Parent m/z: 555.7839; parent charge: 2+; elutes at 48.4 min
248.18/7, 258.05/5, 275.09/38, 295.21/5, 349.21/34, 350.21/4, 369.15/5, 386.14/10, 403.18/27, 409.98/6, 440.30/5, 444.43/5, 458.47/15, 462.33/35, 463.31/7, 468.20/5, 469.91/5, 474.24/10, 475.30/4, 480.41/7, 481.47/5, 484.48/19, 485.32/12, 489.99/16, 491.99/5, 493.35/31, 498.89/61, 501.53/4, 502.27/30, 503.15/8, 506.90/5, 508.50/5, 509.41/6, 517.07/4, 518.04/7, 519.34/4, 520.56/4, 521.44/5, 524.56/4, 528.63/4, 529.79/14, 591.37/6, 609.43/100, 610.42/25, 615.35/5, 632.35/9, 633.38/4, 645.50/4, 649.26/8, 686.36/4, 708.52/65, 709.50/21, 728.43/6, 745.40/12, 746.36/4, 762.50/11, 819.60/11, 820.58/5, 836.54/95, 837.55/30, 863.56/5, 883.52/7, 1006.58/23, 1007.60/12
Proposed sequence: NC[Carbamidomethyl]QVFLTTK
P(correct): 99%
Modifications: carbamidomethylation on C2
Theoretical neutral mass: 1109.5539 Da
Precursor error: -0.6 ppm
Intensity explained: 74%
Bonds covered: 7 of 8
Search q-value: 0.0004
From protein: Xaa-pro aminopeptidase (pepP, Q5ZZM7)
Position in protein: 64-72
Stretches of unproven order: T8-K9
Fragment ions:
  248.18 y2
  258.05 b2-NH3
  275.09 b2
  349.21 y3
  350.21 y3 iso1
  386.14 b3-NH3
  403.18 b3
  444.43 y4-H2O
  462.33 y4
  463.31 y4 iso1
  474.24 a4
  489.99 y8-H2O++
  498.89 y8++
  502.27 b4
  503.15 b4 iso1
  591.37 y5-H2O
  609.43 y5
  610.42 y5 iso1
  632.35 b5-NH3
  633.38 b5-NH3 iso1
  649.26 b5
  708.52 y6
  709.50 y6 iso1
  745.40 b6-NH3
  746.36 b6-NH3 iso1
  762.50 b6
  819.60 y7-NH3
  820.58 y7-NH3 iso1
  836.54 y7
  837.55 y7 iso1
  863.56 b7

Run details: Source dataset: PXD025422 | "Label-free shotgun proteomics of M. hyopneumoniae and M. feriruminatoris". Organisms in this study: Mesomycoplasma hyopneumoniae 232 and Mycoplasma feriruminatoris. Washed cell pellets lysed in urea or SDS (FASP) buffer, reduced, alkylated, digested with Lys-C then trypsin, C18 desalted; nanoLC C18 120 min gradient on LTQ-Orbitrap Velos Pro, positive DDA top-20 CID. Recorded for this sample: strain: 232; material: cells; medium: Hayflick medium without glucose with 0.5% sodium pyruvate; time: 48 h growth. Cleaved with trypsin. Run on LTQ Orbitrap Velos, fragmented with CID. Low-resolution MS/MS; allow 0.5 m/z on fragment masses.